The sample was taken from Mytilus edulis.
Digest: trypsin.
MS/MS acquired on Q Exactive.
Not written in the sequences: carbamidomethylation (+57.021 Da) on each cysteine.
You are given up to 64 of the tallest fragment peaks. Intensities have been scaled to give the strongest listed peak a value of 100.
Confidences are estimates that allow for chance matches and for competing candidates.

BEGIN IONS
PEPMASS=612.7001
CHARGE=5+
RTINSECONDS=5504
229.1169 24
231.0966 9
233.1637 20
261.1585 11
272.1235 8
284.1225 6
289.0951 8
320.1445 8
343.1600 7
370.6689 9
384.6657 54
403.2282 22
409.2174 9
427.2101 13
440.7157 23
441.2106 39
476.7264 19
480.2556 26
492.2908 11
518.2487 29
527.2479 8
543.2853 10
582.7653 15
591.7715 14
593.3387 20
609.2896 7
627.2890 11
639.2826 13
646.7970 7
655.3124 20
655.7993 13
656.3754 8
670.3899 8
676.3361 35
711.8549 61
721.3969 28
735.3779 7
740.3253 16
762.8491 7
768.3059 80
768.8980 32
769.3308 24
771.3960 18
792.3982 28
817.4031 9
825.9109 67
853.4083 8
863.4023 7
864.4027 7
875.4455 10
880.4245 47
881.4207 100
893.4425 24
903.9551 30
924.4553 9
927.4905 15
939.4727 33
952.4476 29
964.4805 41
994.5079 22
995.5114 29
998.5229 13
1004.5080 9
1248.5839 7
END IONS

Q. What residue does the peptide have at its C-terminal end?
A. It is arginine (R).

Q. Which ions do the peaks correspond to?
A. y3 403.2282, y5 655.3124, y7 880.4245, y7^2 440.7157, y11^2 676.3361, y12^2 711.8549, y14^2 825.9109, y15^2 875.4455, y16^2 903.9551, y17^2 939.4727, b5 639.2826, b5^2 320.1445, b6^2 384.6657, b7^2 441.2106, b8 952.4476, b8^2 476.7264, b9^2 527.2479, b10^2 591.7715, b11^2 627.2890, b12^2 655.7993, b14^2 762.8491, y14-NH3^2 817.4031, b7-H2O 863.4023, b10-H2O^2 582.7653, b12-H2O^2 646.7970, a8 924.4553, precursor-NH3^5 609.2896, DL internal 229.1169, TE internal 231.0966, GVD internal 272.1235, AGVD internal 343.1600, b7-H2O+i 864.4027

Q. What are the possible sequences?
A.
1. HRSEEEIATEAGVDLASLRDPQHDLDR	secure

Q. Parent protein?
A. Cytochrome b-c1 complex subunit Rieske, mitochondrial (MEDL_60167, A0A8S3V1V5), residues 173 to 199.

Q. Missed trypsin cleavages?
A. 2 missed, following R2 and R19.

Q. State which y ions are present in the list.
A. y3, y5, y7, y11, y12, y14, y15, y16 and y17.

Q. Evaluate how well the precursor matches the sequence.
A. The deviation from the calculated m/z of 612.7014 is -2.1 ppm.